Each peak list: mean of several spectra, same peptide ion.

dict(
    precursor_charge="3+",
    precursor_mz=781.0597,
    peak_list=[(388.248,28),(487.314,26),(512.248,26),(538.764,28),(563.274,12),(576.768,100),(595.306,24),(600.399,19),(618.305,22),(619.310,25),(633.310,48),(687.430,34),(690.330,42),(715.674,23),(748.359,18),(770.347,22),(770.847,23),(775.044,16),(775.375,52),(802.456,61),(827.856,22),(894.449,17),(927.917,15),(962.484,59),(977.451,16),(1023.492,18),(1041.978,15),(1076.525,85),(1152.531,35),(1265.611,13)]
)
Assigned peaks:
ion	m/z
y3 +QLK	388.248
y4 +V	487.314
y5 +L	600.399
y6 +S	687.430
y7 +D	802.456
y8 +C(+57.02)	962.484
y9 +N	1076.525
y9²⁺	538.764
y10²⁺ +I	595.306
y17³⁺	715.674
b5	618.305
b7 +YL	894.449
b8 +E	1023.492
b8²⁺	512.248
b9 +E	1152.531
b9²⁺	576.768
b10 +I	1265.611
b10²⁺	633.310
b11²⁺ +N	690.330
b12²⁺ +C(+57.02)	770.347
b13²⁺ +D	827.856
b15²⁺ +SL	927.917
b16²⁺ +V	977.451
p-H2O³⁺	775.044
p-NH3³⁺	775.375
b12²⁺ iso1	770.847
Ranked matches: {"VPHFHYLEEINC(+57.02)DSLVQLK": "firm"}
Mods: carbamidomethylation on C12; Monoisotopic mass: 2340.1573 Da; Order taken from the database: V1-P2, H3-H5, Y6-L7, Q17-K19

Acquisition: Sample species: Zea mays. Which fragmentation method? CID.